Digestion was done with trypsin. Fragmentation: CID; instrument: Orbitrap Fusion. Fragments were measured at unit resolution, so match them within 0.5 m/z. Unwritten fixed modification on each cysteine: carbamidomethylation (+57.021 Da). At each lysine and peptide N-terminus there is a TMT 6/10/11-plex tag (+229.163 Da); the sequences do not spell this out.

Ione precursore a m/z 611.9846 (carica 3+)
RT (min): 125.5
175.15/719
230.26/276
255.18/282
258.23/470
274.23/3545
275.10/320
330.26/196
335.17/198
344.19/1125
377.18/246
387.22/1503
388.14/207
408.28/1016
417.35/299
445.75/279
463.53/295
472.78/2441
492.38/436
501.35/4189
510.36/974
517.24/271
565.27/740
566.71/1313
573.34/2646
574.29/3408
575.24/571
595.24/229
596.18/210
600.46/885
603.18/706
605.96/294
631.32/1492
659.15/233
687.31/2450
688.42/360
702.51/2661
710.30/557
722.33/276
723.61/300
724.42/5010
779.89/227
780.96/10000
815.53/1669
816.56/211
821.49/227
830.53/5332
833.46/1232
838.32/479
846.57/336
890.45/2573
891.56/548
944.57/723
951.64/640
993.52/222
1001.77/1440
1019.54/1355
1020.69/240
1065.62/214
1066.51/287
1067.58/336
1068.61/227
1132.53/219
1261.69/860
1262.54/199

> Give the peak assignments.
y1+ +R 175.15 | y2+ +V 274.23 | y3+ +L 387.22 | y4+ +W 573.34 | y5+ +E 702.51 | y6+ +M 833.46 | y6++ 417.35 | y7+ +G 890.45 | y7++ 445.75 | y8+ +E 1019.54 | y8++ 510.36 | b3+ +TGE 517.24 | b5+ +GL 687.31 | b5++ 344.19 | b6+ +Q 815.53 | b7+ +E 944.57 | b7++ 472.78 | b8+ +G 1001.77 | b8++ 501.35 | b9+ +M 1132.53 | b9++ 566.71 | b10+ +E 1261.69 | b12++ +WL 780.96 | b13++ +V 830.53 | b8-H2O++ 492.38 | b13-H2O++ 821.49 | b6++ or y6-H2O++ 408.28 | b4+ or y9++ 574.29 | b10++ or y10++ 631.32 | b5+ 13C 688.42 | b6+ 13C 816.56 | y7+ 13C 891.56 | y8+ 13C 1020.69 | b10+ 13C 1262.54

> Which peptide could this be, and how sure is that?
TGEGLQEGMEWLVR
Reliability: 99%
Not ruled out: none close

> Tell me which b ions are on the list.
b3, b5, b6, b7, b8, b9, b10, b12 and b13.

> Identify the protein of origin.
ADP-ribosylation factor 1 (PAPYR_255, A0ABQ8UV91), residues 161 to 174.

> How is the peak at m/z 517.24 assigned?
m/z 517.24 is identified as b3+, representing the first 3 residues (TGE), charge 1+.

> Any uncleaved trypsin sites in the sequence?
No missed sites.